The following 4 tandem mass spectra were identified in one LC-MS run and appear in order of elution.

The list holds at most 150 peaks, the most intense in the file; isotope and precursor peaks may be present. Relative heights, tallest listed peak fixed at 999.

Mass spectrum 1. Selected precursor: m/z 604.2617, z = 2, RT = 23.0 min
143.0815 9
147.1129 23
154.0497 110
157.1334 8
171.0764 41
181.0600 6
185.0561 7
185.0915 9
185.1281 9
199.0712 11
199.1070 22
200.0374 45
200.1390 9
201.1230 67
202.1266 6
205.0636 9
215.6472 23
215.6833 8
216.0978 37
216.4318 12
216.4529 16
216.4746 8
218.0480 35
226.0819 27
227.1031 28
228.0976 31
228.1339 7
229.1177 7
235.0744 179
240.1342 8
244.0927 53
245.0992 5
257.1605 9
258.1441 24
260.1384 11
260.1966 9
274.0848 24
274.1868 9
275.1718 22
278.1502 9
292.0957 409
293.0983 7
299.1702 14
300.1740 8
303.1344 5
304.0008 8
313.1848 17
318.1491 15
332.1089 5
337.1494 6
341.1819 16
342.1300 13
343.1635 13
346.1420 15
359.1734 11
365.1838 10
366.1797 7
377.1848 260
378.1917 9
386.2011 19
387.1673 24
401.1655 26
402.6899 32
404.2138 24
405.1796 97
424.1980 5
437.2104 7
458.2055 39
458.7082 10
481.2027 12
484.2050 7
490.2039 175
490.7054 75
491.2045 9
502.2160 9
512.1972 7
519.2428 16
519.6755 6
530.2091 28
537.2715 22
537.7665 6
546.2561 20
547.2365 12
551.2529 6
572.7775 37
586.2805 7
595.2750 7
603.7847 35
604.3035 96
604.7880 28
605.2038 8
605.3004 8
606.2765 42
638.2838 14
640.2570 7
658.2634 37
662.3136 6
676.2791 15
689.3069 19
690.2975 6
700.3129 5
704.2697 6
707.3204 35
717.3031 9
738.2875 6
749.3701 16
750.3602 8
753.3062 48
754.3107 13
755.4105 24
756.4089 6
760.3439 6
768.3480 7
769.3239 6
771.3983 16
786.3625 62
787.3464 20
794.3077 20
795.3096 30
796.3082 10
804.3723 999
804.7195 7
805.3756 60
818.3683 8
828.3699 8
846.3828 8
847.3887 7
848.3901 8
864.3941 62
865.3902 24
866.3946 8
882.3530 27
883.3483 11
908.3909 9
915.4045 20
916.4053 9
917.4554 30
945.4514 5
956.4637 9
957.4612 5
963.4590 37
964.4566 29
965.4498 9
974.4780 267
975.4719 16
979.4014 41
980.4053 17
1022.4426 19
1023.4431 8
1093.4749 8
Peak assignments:
y1 147.1129
y3 365.1838
y5 551.2529
y6 638.2838
y7 753.3062
y8 882.3530
y9 979.4014
y9(2+) 490.2039
b2 229.1177
y2-H2O 200.1390
y7-CH4SO 689.3069
y9-CH4SO 915.4045
y9-CH4SO(2+) 458.2055
y9-H2O(2+) 481.2027
b4-H2O 437.2104
a2 201.1230
a2+i 202.1266
y9-CH4SO(2+)+i 458.7082
y9(2+)+i 490.7054
y9(2+)+2i 491.2045
y7+i 754.3107
y8+i 883.3483
y9-CH4SO+i 916.4053
y9+i 980.4053
Top candidate: DIPEDSADM[Oxidation]AK
Certainty: high
Not ruled out: none found
Modified residues: oxidation on M9
Calculated monoisotopic mass: 1206.5074 Da
Error: +1.2 ppm
Intensity explained: 13%
Backbone bonds with an ion: 7 of 10
Species: Bos taurus
Further peaks fit a co-eluting peptide: SM[Oxidation]GLPTSDEQK/2 at m/z 604.78, with b2 235.0744, y2 275.1718, b3 292.0957, y3 404.2138, b4 405.1796, y4 519.2428, y5 606.2765, y6 707.3204, y7 804.3723, y8 917.4554, y9 974.4780

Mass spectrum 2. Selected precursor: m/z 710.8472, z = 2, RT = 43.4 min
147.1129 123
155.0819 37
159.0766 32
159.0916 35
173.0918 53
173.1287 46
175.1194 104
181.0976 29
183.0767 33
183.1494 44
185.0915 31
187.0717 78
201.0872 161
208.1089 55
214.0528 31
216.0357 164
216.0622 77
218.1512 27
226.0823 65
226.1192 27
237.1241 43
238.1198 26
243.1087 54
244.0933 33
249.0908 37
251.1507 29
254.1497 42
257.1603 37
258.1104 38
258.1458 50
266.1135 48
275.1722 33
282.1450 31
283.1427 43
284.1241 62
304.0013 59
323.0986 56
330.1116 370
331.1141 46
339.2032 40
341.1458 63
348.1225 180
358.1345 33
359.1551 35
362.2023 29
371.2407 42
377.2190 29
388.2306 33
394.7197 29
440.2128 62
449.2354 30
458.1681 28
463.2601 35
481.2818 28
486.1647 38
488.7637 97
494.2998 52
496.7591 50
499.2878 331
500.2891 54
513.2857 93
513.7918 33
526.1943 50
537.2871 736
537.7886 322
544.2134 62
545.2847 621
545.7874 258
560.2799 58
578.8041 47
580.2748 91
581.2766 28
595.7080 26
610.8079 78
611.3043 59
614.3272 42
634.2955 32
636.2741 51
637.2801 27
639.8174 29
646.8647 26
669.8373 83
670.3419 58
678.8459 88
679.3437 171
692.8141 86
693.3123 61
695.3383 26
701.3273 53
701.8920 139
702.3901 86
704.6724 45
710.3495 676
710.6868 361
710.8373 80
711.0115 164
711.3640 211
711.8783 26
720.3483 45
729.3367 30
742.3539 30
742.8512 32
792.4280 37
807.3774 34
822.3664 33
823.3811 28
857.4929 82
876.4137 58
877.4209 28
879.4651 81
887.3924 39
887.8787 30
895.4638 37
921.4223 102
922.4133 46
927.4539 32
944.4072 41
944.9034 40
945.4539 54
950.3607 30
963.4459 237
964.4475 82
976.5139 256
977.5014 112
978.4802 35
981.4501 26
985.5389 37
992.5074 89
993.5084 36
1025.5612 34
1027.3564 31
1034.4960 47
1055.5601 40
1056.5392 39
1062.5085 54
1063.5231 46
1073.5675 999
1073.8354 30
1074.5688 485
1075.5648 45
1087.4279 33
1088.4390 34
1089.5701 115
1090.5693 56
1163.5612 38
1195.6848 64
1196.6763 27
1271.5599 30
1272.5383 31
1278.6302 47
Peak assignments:
y1 147.1129
y2 275.1722
y3 362.2023
y4 449.2354
y5 580.2748
y6 679.3437
y7 792.4280
y8 879.4651
y9 976.5139
y9(2+) 488.7637
y10 1073.5675
y10(2+) 537.2871
y11(2+) 610.8079
b2 201.0872
b3 348.1225
y2-H2O 257.1603
y2-NH3 258.1458
y10-H2O 1055.5601
y10-NH3 1056.5392
y11-CH4SO(2+) 578.8041
b2-H2O 183.0767
b3-CH4SO 284.1241
b3-H2O 330.1116
a2 173.0918
prec-CH4SO(2+) 678.8459
int(PS) 185.0915
int(PPS) 282.1450
int(PPSIV) 494.2998
b3-H2O+i 331.1141
y10(2+)+i 537.7886
y5+i 581.2766
y11(2+)+i 611.3043
y10+i 1074.5688
y10+2i 1075.5648
Top candidate: EAM[Oxidation]PPSIVMSSQK
Certainty: very high
Not ruled out: none found
Modified residues: oxidation on M3
Calculated monoisotopic mass: 1419.6738 Da
Error: +4.3 ppm
Intensity explained: 38%
Backbone bonds with an ion: 11 of 12
Species: Bos taurus
Further peaks fit a co-eluting peptide: GEATVSFDDPPSAK/2 at m/z 710.83, with b2 187.0717, y2 218.1512, b3 258.1104, b4 359.1551, y5 499.2878, y7 729.3367, y8 876.4137, y9 963.4459, y10 1062.5085, y11 1163.5612

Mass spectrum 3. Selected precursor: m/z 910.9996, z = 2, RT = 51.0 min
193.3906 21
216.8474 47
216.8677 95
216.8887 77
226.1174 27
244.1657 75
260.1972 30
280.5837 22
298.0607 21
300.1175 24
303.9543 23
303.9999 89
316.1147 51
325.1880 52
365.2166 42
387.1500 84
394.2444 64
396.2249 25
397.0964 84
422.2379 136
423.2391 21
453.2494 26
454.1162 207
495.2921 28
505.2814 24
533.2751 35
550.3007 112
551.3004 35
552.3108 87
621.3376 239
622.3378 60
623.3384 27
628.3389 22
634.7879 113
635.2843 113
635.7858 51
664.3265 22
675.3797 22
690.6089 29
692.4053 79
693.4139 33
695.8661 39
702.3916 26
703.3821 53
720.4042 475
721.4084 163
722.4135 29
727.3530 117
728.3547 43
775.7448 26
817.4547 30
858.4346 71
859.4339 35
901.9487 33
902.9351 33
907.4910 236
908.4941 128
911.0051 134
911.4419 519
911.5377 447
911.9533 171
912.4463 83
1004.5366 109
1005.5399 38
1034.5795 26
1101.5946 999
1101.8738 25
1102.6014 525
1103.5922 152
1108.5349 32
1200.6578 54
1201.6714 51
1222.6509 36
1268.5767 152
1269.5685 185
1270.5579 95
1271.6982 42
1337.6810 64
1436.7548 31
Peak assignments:
y2 244.1657
y9 907.4910
y10 1004.5366
y11 1101.5946
y12 1200.6578
y13 1271.6982
b3 226.1174
b5 422.2379
b6 550.3007
b7 621.3376
b8 720.4042
b9 817.4547
b6-NH3 533.2751
b8-H2O 702.3916
b8-NH3 703.3821
a5 394.2444
a8 692.4053
int(PVQ) 325.1880
int(AVPP) 365.2166
int(PVQA) 396.2249
int(PVQAV) 495.2921
b5+i 423.2391
b6+i 551.3004
b7+i 622.3378
b7+2i 623.3384
a8+i 693.4139
b8+i 721.4084
b8+2i 722.4135
y9+i 908.4941
y10+i 1005.5399
y11+i 1102.6014
y12+i 1201.6714
Top candidate: PAGPVQAVPPPPPAATEPK
Certainty: high
Not ruled out: none found
Modified residues: none
Calculated monoisotopic mass: 1819.9832 Da
Error: +0.8 ppm
Intensity explained: 51%
Backbone bonds with an ion: 8 of 18
Species: Bos taurus

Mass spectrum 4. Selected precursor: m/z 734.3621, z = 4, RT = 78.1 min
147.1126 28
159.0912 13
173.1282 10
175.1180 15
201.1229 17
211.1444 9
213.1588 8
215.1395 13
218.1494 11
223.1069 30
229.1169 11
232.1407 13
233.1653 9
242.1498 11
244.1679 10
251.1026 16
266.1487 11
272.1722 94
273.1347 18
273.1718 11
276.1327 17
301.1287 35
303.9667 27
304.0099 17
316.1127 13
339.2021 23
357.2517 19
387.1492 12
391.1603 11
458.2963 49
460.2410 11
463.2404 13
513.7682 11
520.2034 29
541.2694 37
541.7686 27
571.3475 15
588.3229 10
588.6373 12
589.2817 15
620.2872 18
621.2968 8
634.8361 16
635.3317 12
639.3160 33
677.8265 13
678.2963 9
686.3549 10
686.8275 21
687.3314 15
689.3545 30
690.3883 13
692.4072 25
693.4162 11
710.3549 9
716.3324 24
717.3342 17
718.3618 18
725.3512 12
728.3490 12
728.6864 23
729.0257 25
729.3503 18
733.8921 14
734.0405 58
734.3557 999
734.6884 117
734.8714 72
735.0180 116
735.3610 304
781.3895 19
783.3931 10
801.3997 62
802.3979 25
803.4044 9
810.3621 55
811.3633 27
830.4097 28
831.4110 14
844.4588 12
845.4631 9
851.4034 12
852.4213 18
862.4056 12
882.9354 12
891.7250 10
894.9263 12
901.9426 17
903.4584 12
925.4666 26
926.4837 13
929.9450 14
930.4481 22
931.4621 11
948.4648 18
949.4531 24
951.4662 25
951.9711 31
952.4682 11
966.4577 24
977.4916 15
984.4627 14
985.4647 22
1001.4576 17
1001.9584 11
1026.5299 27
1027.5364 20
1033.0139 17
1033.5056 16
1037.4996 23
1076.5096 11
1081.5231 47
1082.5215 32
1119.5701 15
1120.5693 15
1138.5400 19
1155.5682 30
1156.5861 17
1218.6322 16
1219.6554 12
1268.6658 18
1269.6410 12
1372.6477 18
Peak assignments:
y1 147.1126
y4 458.2963
y6 692.4072
y9 1026.5299
y9(2+) 513.7682
y10 1155.5682
y11 1268.6658
y11(2+) 634.8361
y16(2+) 929.9450
b5 571.3475
b7 801.3997
b8 948.4648
b9 1076.5096
y10-NH3 1138.5400
y17-NH3(2+) 985.4647
b2-NH3 211.1444
b3-H2O 339.2021
b7-H2O 783.3931
b8-H2O 930.4481
prec(4+) 734.3557
int(AED) 316.1127
int(DFQ) 391.1603
int(EDFQ) 520.2034
y11(2+)+i 635.3317
y6+i 693.4162
b7+i 802.3979
b7+2i 803.4044
y9+i 1027.5364
Top candidate: KVETIDDFQAEDFQIEGYNPHPTIK
Certainty: high
Not ruled out: none found
Modified residues: none
Calculated monoisotopic mass: 2933.4083 Da
Error: +3.7 ppm
Intensity explained: 40%
Backbone bonds with an ion: 10 of 24

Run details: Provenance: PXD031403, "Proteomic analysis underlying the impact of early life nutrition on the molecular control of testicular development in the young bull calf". This sample is of Bos taurus origin. Sample details: material: testes parenchyma. Proteolysis: trypsin. Fragmentation was carried out by HCD, with Q Exactive as the instrument.